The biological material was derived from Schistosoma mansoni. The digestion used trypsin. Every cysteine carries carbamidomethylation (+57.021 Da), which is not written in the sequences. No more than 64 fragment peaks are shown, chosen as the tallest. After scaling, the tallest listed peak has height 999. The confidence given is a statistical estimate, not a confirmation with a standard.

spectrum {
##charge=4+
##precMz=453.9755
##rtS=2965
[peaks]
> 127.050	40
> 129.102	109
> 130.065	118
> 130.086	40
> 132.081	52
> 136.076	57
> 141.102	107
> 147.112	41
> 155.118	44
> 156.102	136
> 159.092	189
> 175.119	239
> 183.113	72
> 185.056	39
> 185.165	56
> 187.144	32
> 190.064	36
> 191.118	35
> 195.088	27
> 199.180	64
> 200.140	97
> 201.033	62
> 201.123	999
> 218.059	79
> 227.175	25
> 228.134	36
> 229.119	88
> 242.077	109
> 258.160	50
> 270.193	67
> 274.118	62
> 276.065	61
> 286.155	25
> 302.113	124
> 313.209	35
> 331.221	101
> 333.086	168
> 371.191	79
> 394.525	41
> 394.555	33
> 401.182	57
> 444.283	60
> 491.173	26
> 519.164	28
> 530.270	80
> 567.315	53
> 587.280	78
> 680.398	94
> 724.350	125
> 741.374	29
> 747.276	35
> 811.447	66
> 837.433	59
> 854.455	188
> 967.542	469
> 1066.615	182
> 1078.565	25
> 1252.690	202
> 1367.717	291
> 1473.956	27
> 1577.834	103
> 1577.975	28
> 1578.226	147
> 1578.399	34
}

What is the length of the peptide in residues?
The peptide has 15 residues.

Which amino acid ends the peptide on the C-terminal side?
Arginine [R].

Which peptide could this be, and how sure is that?
DIGCDWVILGHSERR
Confidence in the match: secure, 99%

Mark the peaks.
a2 201.12 | y8 967.54 | y11 1367.72 | y1 175.12 | y10 1252.69 | imm. W 159.09 | y7 854.46 | y9 1066.62 | int GCD 333.09 | y6-NH3 724.35 | int DW 302.11 | y2 331.22 | b2 229.12 | y4-NH3 530.27 | y6(2+) 371.19 | int GC 218.06 | int IL-CO 199.18 | int DW-CO 274.12 | int CD 276.07 | y7-NH3 837.43 | int DWV 401.18 | int WV-CO 258.16 | int GC-CO 190.06 | y2-H2O 313.21 | b6 747.28 | y6 741.37 | int GCDW 519.16 | int GH 195.09 | int WV 286.16 | int IL 227.18

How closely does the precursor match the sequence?
The computed m/z is 453.9757; the error is therefore -0.4 ppm.

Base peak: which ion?
m/z: 201.123 | Ion: a2 | Description: the first 2 residues (DI), charge 1+, minus CO